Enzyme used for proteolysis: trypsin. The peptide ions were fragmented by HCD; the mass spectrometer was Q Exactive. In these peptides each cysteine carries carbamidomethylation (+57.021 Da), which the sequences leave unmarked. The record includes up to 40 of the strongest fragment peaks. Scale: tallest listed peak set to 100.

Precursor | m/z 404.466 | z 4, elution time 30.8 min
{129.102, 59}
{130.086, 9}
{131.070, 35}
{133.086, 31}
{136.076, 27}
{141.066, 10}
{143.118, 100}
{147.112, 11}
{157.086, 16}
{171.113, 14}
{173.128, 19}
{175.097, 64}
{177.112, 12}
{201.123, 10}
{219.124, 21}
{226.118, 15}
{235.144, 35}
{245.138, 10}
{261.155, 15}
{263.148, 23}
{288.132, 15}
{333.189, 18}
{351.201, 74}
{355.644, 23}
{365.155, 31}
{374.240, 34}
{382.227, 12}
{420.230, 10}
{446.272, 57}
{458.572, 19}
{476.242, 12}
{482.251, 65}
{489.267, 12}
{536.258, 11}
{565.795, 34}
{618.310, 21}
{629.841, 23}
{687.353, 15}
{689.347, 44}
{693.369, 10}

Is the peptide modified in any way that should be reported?
Modifications to report: none.

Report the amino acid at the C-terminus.
Lysine, symbol K.

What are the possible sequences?
GIADKAQNKAEDLGGK
Match probability: 0.99
Alternative assignments: -

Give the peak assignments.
[(147.112, "y1"), (261.155, "y3"), (374.240, "y4"), (489.267, "y5"), (245.138, "y5^2+"), (618.310, "y6"), (689.347, "y7"), (565.795, "y11^2+"), (629.841, "y12^2+"), (420.230, "y12^3+"), (687.353, "y13^2+"), (458.572, "y13^3+"), (482.251, "y14^3+"), (171.113, "b2"), (333.189, "b10^3+"), (129.102, "y1-18"), (130.086, "y1-17"), (143.118, "a2")]

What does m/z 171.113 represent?
The m/z 171.113 peak is b2, meaning the first 2 residues (GI), charge 1+.

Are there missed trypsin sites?
Yes, 2: after K5 and K9.

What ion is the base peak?
Ion: a2. m/z: 143.118. Corresponds to the first 2 residues (GI), charge 1+, minus CO.

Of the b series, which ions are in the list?
b2 and b10.